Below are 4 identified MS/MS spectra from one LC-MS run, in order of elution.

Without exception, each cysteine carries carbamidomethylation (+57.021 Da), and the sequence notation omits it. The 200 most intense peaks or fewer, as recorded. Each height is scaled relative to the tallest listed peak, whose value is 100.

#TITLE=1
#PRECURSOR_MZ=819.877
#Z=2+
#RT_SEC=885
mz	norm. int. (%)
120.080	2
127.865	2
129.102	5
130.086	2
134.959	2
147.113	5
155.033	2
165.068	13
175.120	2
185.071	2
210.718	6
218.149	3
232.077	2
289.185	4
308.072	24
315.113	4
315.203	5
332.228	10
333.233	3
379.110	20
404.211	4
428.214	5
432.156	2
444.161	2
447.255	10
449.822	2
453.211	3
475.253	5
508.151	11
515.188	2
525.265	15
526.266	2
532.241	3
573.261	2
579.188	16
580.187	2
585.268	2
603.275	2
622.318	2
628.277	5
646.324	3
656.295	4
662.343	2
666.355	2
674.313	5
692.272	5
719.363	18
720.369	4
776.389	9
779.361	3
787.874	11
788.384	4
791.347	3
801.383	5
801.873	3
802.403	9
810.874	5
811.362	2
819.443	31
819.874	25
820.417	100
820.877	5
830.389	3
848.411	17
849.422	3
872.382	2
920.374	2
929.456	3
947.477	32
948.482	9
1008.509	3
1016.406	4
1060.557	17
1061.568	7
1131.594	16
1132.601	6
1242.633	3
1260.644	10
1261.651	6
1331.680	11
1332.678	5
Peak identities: y1-H2O+ at 129.102, y1-NH3+ at 130.086, y1+ at 147.113, b2+ at 308.072, b3-CH4SO+ at 315.113, y3-NH3+ at 315.203, y3+ at 332.228, y3+ 13C at 333.233, b3+ at 379.110, internal-CAEA at 432.156, y4+ at 447.255, b4+ at 508.151, b5-CH4SO+ at 515.188, b5+ at 579.188, b5+ 13C at 580.187, y12-NH3++ at 622.318, b6-CH4SO+ at 628.277, y6+ at 662.343, b6+ at 692.272, y7+ at 719.363, y7+ 13C at 720.369, parent-CH4SO++ at 787.874, b7+ at 791.347, parent-H2O++ at 810.874, parent-NH3++ at 811.362, parent++ at 819.874, y8-H2O+ at 830.389, y8+ at 848.411, b8+ at 920.374, y9-H2O+ at 929.456, y9+ at 947.477, y9+ 13C at 948.482, y10+ at 1060.557, y10+ 13C at 1061.568, y11+ at 1131.594, y11+ 13C at 1132.601, y12-H2O+ at 1242.633, y12+ at 1260.644, y12+ 13C at 1261.651, y13+ at 1331.680, y13+ 13C at 1332.678
Interpretation: M[Oxidation]CAEAIVEGSQN[Deamidated]GKK, 0.99
Formula: C65H111N19O26S2 | Share of listed intensity explained: 56% | Species: Arabidopsis thaliana

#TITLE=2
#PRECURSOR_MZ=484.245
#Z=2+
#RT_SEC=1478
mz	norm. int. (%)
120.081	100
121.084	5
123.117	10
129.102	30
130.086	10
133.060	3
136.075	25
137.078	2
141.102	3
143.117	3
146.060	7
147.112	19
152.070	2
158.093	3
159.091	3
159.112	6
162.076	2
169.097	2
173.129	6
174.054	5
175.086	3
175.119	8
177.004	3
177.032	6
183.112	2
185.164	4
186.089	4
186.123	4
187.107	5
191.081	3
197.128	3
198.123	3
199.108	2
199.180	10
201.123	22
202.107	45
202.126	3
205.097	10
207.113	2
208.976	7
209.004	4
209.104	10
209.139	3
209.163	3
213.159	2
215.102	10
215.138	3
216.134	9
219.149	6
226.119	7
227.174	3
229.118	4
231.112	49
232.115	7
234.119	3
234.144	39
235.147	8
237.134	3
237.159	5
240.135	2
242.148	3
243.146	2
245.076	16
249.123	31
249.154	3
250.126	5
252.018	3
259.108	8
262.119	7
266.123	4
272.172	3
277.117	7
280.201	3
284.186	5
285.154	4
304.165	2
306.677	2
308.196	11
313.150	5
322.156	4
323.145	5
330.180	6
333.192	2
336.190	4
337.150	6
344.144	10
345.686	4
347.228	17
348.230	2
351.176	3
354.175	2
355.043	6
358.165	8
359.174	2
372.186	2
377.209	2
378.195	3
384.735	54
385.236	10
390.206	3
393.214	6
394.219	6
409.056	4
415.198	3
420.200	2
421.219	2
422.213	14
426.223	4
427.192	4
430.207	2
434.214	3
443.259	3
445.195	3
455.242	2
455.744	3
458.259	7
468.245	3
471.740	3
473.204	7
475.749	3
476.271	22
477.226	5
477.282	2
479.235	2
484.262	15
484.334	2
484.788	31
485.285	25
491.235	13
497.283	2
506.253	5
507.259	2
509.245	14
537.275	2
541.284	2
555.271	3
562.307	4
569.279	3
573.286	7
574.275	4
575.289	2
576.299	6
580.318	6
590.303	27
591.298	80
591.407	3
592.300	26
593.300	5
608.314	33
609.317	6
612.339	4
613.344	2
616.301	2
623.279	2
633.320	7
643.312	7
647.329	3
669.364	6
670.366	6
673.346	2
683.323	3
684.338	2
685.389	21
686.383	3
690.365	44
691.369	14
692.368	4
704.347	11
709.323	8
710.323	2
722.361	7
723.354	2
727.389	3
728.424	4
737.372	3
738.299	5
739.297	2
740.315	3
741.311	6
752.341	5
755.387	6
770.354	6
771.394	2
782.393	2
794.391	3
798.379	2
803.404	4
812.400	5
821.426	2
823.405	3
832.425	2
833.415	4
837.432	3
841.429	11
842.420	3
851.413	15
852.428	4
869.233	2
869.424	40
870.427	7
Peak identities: immonium F at 120.081, immonium F 13C at 121.084, y1-H2O+ at 129.102, y1-NH3+ at 130.086, y1+ at 147.112, y2-H2O+ at 216.134, y2+ at 234.144, y2+ 13C at 235.147, a2+ at 249.123, a2+ 13C at 250.126, b2-H2O+ at 259.108, b2+ at 277.117, internal-VDE at 344.144, y6++ at 345.686, y3+ at 347.228, y3+ 13C at 348.230, internal-DELS at 445.195, y4-H2O+ at 458.259, b4-H2O+ at 473.204, y4+ at 476.271, y5-H2O+ at 573.286, y5-NH3+ at 574.275, y5+ at 591.298, y5+ 13C at 592.300, y5+ 13C2 at 593.300, y6+ at 690.365, y6+ 13C at 691.369, y6+ 13C2 at 692.368, y7+ at 837.432
Interpretation: EFVDELSK at M+1, 0.99
Formula: C43H67N9O16 | Share of listed intensity explained: 33%

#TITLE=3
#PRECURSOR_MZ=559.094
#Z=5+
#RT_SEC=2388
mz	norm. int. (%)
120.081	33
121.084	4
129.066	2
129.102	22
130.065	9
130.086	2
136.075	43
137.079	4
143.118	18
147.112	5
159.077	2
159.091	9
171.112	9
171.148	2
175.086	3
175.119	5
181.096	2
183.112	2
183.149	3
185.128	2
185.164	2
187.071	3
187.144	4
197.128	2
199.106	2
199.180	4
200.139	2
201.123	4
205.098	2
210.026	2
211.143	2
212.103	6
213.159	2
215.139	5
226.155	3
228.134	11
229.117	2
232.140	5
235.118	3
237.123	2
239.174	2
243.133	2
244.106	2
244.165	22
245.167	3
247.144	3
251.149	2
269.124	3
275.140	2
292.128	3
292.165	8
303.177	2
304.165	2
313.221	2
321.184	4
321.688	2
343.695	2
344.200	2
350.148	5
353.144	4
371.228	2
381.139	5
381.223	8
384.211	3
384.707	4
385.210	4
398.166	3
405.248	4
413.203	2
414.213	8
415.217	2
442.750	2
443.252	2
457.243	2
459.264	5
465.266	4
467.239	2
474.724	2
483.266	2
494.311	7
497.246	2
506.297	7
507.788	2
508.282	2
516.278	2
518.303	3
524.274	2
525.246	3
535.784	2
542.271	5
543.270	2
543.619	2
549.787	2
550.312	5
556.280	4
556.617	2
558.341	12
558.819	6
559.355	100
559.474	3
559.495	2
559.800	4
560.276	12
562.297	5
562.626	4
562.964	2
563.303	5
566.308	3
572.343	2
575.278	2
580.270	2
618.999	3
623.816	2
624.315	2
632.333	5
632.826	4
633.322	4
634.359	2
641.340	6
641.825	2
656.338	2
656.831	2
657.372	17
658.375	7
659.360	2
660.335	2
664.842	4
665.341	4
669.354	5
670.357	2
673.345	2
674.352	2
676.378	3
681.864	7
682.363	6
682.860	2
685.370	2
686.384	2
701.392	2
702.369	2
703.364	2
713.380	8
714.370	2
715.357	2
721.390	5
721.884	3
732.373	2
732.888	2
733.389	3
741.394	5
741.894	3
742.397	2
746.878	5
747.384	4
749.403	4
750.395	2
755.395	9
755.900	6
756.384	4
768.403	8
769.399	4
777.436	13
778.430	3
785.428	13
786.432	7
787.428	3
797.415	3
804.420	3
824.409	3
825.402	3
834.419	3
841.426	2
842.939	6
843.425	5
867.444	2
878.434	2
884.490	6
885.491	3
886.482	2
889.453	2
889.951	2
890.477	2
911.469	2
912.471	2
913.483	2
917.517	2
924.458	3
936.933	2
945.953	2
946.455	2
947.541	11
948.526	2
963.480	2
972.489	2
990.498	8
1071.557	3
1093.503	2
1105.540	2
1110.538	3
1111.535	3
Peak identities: immonium F at 120.081, immonium F 13C at 121.084, y1-H2O+ at 129.102, y1-NH3+ at 130.086, immonium Y at 136.075, immonium Y 13C at 137.079, y1+ at 147.112, internal-GE-CO at 159.077, internal-GE at 187.071, internal-IT-CO at 187.144, internal-IT-H2O at 197.128, internal-VQ-CO at 200.139, internal-EV-CO at 201.123, internal-PN at 212.103, internal-IT at 215.139, y2-H2O+ at 226.155, internal-VQ at 228.134, internal-EV at 229.117, internal-HP at 235.118, y2+ at 244.165, y2+ 13C at 245.167, internal-VF at 247.144, internal-LH at 251.149, internal-PNG at 269.124, b2-NH3+ at 275.140, internal-YQ at 292.128, b2+ at 292.165, y3+ at 381.223, y6-NH3++ at 384.707, y6-NH3++ 13C at 385.210, internal-PNGE at 398.166, b3+ at 405.248, internal-YLH at 414.213, internal-YLH 13C at 415.217, y7++ at 442.750, y7++ 13C at 443.252, internal-FYR at 467.239, y4+ at 494.311, b4+ at 506.297, y9++ at 535.784, internal-QYLH at 542.271, internal-QYLH 13C at 543.270, internal-FYRV at 566.308, b9-NH3++ at 623.816, b9-NH3++ 13C at 624.315, b9++ at 632.333, y11-NH3++ at 632.826, y11-NH3++ 13C at 633.322, y11++ at 641.340, y5+ at 657.372, y5+ 13C at 658.375, b5+ at 669.354, b5+ 13C at 670.357, b10-NH3++ at 673.345, b10++ at 681.864, b10++ 13C at 682.363, b10++ 13C2 at 682.860, b11-NH3++ at 746.878, b11-NH3++ 13C at 747.384, b11++ at 755.395, b11++ 13C at 755.900, y6-NH3+ at 768.403, y6-NH3+ 13C at 769.399, y6+ at 785.428, y6+ 13C at 786.432, y6+ 13C2 at 787.428, b6+ at 797.415, y7+ at 884.490, y7+ 13C at 885.491, b14++ at 889.453, b14++ 13C at 889.951
Interpretation: YKITYQFYRVFPNGEVQYLHPK at M+1, 0.99
Formula: C135H192N32O33 | Share of listed intensity explained: 44%

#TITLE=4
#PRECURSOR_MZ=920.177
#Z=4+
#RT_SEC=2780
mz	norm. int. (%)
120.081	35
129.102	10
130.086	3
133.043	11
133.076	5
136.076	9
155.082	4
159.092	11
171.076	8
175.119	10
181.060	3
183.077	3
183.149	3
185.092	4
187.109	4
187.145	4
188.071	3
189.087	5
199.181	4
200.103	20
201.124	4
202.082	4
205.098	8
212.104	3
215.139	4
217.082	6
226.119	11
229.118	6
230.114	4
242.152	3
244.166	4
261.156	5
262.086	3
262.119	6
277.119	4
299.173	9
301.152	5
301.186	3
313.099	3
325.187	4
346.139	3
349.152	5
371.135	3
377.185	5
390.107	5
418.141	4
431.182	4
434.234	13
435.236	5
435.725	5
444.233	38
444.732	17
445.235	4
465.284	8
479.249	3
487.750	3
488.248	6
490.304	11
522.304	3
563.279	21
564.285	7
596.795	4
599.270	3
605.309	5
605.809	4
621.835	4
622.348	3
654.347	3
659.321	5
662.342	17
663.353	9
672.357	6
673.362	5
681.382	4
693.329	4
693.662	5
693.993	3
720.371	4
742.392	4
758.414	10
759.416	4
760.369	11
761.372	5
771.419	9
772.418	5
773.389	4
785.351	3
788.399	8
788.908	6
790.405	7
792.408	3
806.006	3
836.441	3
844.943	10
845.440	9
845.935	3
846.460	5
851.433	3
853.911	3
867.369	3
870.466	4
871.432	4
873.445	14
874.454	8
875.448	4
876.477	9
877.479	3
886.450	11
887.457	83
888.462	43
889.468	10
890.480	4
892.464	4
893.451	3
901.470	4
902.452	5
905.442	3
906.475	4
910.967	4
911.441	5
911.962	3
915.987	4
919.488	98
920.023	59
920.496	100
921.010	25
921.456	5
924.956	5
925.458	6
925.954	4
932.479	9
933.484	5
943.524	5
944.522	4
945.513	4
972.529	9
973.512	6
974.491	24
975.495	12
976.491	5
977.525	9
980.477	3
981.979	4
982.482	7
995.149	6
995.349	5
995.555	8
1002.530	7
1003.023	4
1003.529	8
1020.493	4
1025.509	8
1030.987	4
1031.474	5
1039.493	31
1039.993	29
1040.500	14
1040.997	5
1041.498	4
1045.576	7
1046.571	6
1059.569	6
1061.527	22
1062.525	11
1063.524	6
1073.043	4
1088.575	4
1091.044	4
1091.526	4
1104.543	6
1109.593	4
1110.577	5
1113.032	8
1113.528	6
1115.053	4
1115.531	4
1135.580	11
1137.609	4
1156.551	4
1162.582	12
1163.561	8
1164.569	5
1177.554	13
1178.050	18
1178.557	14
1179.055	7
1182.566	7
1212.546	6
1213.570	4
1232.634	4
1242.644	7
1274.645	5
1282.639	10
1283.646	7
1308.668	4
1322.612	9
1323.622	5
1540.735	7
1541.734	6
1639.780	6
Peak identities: immonium F at 120.081, immonium C(cam) at 133.043, y1+ at 175.119, internal-SP at 185.092, a2+ at 189.087, internal-EV-CO at 201.124, internal-FG at 205.098, b2+ at 217.082, internal-PQ at 226.119, internal-EV at 229.118, internal-CT at 262.086, internal-FE at 277.119, internal-PQV at 325.187, internal-CND at 390.107, b4+ at 431.182, y4+ at 434.234, y4+ 13C at 435.236, y8-NH3++ at 435.725, y8++ at 444.233, y8++ 13C at 444.732, y8++ 13C2 at 445.235, y9++ at 487.750, y9++ 13C at 488.248, y5+ at 563.279, y5+ 13C at 564.285, b11++ at 621.835, b6-H2O+ at 654.347, y6+ at 662.342, b6+ at 672.357, b6+ 13C at 673.362, b18+++ at 693.329, b18+++ 13C at 693.662, b18+++ 13C2 at 693.993, b7+ at 771.419, b7+ 13C at 772.418, y7-NH3+ at 773.389, b14++ at 788.399, b14++ 13C at 788.908, y7+ at 790.405, b15++ at 844.943, b15++ 13C at 845.440, b15++ 13C2 at 845.935, b8+ at 886.450, y8+ at 887.457, y8+ 13C at 888.462, y8+ 13C2 at 889.468, b16++ at 924.956, b16++ 13C at 925.458, b16++ 13C2 at 925.954, y9+ at 974.491, y9+ 13C at 975.495, y9+ 13C2 at 976.491, b17++ at 981.979, b17++ 13C at 982.482, b18-NH3++ at 1030.987, b18++ at 1039.493, b18++ 13C at 1039.993, b18++ 13C2 at 1040.500, b18++ 13C3 at 1040.997, y10+ at 1061.527, y10+ 13C at 1062.525, y10+ 13C2 at 1063.524, b19++ at 1113.032, b19++ 13C at 1113.528, y11+ at 1162.582, b20++ at 1177.554, b20++ 13C at 1178.050, b20++ 13C2 at 1178.557, b20++ 13C3 at 1179.055, b11+ at 1242.644, y12+ at 1322.612, y12+ 13C at 1323.622
Interpretation: SEVDKLVDKIDFGELCNDFECTSSPQVESTAR at M+2, 0.99
Formula: C154H243N41O59S2 | Share of listed intensity explained: 45%

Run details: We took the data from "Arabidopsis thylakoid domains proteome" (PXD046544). The sample was taken from Arabidopsis thaliana. The study maps the protein composition of thylakoid membrane domains (grana, grana margins or connecting domain, curvature, stroma lamellae) in Arabidopsis. Thylakoids were fractionated by digitonin solubilisation and differential centrifugation, and fractions were analysed by shotgun proteomics. The two runs here are a grana and a stroma lamellae fraction. Conditions of this sample: strain: Col-0; genotype: wild type; material: thylakoid stroma lamellae fraction. Enzymatic digestion was performed using trypsin. Fragment spectra were generated by HCD and measured on Q Exactive.